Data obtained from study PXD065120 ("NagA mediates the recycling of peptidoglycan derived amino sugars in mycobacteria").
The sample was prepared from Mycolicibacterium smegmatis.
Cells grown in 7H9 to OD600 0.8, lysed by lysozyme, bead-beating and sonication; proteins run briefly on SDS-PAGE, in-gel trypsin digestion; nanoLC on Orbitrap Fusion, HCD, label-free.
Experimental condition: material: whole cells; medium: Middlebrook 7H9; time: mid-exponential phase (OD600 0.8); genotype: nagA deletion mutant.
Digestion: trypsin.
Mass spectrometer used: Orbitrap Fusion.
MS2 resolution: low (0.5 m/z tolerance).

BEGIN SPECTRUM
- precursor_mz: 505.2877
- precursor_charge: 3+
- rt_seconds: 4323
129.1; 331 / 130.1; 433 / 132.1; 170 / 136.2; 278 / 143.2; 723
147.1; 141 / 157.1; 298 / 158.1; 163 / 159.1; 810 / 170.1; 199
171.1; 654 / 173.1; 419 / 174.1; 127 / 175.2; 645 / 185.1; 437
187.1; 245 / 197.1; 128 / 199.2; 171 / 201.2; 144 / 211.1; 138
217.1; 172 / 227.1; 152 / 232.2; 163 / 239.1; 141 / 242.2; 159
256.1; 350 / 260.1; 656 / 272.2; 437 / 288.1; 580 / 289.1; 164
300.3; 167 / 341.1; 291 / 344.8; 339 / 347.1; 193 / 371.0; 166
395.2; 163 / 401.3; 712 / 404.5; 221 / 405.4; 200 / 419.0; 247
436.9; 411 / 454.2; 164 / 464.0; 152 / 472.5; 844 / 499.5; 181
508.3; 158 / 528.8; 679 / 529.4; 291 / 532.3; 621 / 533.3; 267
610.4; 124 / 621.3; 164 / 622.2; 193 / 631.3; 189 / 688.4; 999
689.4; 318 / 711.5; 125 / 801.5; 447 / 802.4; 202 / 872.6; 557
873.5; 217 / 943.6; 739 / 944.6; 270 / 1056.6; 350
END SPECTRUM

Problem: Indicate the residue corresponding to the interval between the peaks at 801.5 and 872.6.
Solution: They sit 71.1 apart, and that matches alanine (A) (residue mass 71.0).

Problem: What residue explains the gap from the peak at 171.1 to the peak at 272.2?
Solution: Delta = 101.1; match: threonine (T) (residue mass 101.0).

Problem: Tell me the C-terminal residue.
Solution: R (arginine).

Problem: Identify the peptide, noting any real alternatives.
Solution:
* VATWLAALGVGKGDR	confident

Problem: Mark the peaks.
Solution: a2 = 143.2 | y1-H2O = 157.1 | W immonium = 159.1 | b2 = 171.1 | y1 = 175.2 | b3 = 272.2 | y7++ = 344.8 | y3 = 347.1 | y8++ = 401.3 | y9++ = 436.9 | y10++ = 472.5 | precursor-H2O+++ = 499.5 | y11++ = 528.8 | y5 = 532.3 | y5 13C = 533.3 | y12++ = 622.2 | y6 = 631.3 | y7 = 688.4 | y7 13C = 689.4 | y8 = 801.5 | y8 13C = 802.4 | y9 = 872.6 | y9 13C = 873.5 | y10 = 943.6 | y10 13C = 944.6 | y11 = 1056.6

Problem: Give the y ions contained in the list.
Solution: y1, y3, y5, y6, y7, y8, y9, y10, y11 and y12.

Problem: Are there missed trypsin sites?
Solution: n = 1; after K12.

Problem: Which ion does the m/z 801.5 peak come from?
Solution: That peak, m/z 801.5, is y8: the last 8 residues (LGVGKGDR), charge 1+.